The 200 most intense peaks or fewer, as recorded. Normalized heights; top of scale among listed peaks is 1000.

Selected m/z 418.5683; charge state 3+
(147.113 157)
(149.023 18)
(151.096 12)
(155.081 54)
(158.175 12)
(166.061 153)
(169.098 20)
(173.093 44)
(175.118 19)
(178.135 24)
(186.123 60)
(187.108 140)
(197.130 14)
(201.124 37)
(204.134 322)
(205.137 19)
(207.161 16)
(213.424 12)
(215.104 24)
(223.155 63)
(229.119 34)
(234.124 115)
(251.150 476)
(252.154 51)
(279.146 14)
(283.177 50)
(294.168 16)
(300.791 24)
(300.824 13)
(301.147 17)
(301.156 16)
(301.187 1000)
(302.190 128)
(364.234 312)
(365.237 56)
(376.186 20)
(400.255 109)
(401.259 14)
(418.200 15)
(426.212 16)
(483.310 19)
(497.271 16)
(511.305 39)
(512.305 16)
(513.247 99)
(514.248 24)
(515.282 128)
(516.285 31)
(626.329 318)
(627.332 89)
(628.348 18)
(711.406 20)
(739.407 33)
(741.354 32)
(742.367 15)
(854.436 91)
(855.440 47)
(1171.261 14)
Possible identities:
1) IHLFDIDVPGK 0.99
Formula: C59H92N14O16
Calculated mass: 1252.6816 Da
Precursor mass error: +1.2 ppm
Matched intensity: 86%
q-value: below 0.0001
Source protein: Omega-amidase NIT2 (Nit2, Q497B0)
Location: 113-123
Taxon: Rattus norvegicus
Order not shown by the fragments: I1-H2
Fragment matches: 147.113 -> y1; 204.134 -> y2; 301.187 -> y3; 151.096 -> y3(2+); 400.255 -> y4; 515.282 -> y5; 251.150 -> b2; 364.234 -> b3; 511.305 -> b4; 626.329 -> b5; 739.407 -> b6; 854.436 -> b7; 186.123 -> y2-H2O; 187.108 -> y2-NH3; 283.177 -> y3-H2O; 497.271 -> y5-H2O; 223.155 -> a2; 483.310 -> a4; 155.081 -> internal PG; 197.130 -> internal VP; 201.124 -> internal DI-CO; 215.104 -> internal DV; 229.119 -> internal DI; 376.186 -> internal LFD; 513.247 -> internal HLFD; 205.137 -> y2+i; 252.154 -> b2+i; 302.190 -> y3+i; 365.237 -> b3+i; 401.259 -> y4+i; 512.305 -> b4+i; 514.248 -> internal HLFD+i; 516.285 -> y5+i; 627.332 -> b5+i; 855.440 -> b7+i

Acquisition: Organism of origin: Rattus norvegicus. Experimental condition: strain: Sprague-Dawley; material: liver; treatment: disulfiram; dose: 100 mg/kg body weight; medium: standard diet; time: 12 weeks. The peptides result from digestion with trypsin. For these measurements the instrument was Q Exactive and fragmentation was done by HCD.